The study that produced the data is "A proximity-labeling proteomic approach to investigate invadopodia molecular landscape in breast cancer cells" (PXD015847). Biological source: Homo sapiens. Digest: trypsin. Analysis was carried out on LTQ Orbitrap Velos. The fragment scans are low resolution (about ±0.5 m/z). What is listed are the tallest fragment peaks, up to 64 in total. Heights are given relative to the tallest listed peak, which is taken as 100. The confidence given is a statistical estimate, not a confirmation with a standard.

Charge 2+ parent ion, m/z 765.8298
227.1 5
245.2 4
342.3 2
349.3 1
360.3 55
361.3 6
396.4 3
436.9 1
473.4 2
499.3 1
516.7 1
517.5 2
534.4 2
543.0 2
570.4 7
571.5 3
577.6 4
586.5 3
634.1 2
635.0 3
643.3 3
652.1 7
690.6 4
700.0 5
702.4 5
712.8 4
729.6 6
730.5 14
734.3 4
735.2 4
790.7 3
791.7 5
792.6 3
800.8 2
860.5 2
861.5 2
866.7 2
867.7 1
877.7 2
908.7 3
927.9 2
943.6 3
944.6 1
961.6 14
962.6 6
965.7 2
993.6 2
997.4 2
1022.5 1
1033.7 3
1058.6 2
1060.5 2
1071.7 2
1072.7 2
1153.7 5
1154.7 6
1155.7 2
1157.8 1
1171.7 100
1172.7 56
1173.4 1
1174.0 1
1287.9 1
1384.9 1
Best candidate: DEGGGGSSSQDHGGRK 85%
Mods: none
Monoisotopic mass: 1529.6455 Da
Cleavages seen: 4 of 15
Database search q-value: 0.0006
Protein: G patch domain-containing protein 8 (GPATCH8, Q9UKJ3)
Organism: Homo sapiens
Measured neutral mass: 1529.645 Da
Order taken from the database: D1-E2, G5-S9, Q10-G13, G14-K16
Fragment matches:
227.1 → b2-H2O
245.2 → b2
360.3 → y3
361.3 → y3 isotope
734.3 → b9
866.7 → y8-H2O
867.7 → y8-H2O isotope
1153.7 → b13-H2O
1171.7 → b13
1172.7 → y12